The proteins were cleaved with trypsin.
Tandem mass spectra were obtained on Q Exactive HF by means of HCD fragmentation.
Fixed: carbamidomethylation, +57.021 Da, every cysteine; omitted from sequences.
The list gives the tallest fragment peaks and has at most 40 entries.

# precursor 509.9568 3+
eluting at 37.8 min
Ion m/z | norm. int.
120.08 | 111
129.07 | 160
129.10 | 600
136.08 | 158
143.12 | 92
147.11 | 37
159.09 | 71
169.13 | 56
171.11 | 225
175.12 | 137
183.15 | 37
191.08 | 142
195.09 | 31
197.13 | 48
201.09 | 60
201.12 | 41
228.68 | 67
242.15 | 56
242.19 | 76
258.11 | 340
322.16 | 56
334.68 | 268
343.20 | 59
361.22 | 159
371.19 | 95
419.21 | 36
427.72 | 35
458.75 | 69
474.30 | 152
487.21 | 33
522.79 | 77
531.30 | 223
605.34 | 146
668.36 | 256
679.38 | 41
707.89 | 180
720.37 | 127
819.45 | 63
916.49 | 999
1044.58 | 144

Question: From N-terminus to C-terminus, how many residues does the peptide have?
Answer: The peptide has 14 residues.

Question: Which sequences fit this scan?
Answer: LGAEIKPVDMLSVR (confident)

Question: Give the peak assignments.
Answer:
916.49 → y8
258.11 → int GAE
171.11 → b2
707.89 → y13++
129.07 → int GA
361.22 → y3
474.30 → y4
605.34 → y5
1044.58 → y9
175.12 → y1
720.37 → y6
371.19 → b4
143.12 → a2
522.79 → y9++
242.19 → int IK
458.75 → y8++
201.09 → int AE
343.20 → a4
242.15 → b3
169.13 → int PV-CO
197.13 → int PV
679.38 → y12++
201.12 → int LS

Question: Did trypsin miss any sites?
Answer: Missed sites: 0.